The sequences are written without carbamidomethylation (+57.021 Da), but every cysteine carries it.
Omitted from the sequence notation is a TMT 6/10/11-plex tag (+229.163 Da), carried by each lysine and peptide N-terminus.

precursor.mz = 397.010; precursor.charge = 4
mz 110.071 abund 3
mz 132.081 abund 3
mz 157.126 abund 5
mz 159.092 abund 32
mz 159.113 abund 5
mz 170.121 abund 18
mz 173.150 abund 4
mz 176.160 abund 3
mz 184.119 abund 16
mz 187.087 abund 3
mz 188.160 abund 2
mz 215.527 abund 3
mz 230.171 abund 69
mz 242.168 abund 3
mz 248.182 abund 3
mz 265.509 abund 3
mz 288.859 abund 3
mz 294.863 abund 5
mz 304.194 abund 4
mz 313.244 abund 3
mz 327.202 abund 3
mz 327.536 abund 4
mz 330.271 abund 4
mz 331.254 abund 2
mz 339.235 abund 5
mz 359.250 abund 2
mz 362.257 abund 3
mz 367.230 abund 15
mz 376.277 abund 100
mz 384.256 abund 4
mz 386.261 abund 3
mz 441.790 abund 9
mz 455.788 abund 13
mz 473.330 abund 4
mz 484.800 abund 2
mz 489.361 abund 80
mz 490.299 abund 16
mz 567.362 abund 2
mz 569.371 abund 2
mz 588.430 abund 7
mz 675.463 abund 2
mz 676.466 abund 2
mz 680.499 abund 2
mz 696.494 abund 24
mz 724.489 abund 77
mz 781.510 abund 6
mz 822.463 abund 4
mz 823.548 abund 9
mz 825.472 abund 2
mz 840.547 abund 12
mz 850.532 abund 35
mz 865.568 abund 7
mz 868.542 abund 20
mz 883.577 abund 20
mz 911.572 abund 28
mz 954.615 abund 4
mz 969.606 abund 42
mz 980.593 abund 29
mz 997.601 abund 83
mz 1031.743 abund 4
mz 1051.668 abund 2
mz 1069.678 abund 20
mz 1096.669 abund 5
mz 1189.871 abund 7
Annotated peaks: y1 = 376.28, y2 = 489.36, y3 = 588.43, y4 = 675.46, b1 = 367.23, b1 2+ = 184.12, b2 = 724.49, b2 3+ = 242.17, b3 2+ = 455.79, b3 3+ = 304.19, b4 = 997.60, b5 = 1096.67, y1-NH3 = 359.25, b4-H2O 2+ = 490.30, a1 = 339.24, a2 = 696.49, a4 = 969.61, immonium H = 110.07, immonium W = 159.09, intact tag = 230.17
ID: HKWSVLK 99%
Formula: C67[13C]12H128N15[15N]3O15 | Calculated monoisotopic mass: 1584.0120 Da | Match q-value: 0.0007 | Protein's organism: Homo sapiens | Order not shown by the fragments: none

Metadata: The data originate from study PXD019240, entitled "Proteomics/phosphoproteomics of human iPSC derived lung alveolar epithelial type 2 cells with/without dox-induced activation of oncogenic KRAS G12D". Sample origin: Homo sapiens. Recorded for this sample: strain: iPSC line with NKX2-1 GFP and SFTPC tdTomato reporters; material: iPSC-derived alveolar epithelial type 2 cells; genotype: doxycycline-inducible KRAS G12D in AAVS1; extract: whole proteome; tmt mix: doxycycline vs vehicle. Protease: trypsin. Acquisition was done on Q Exactive HF-X. Charge deconvolution was applied to those fragments whose charge was readable.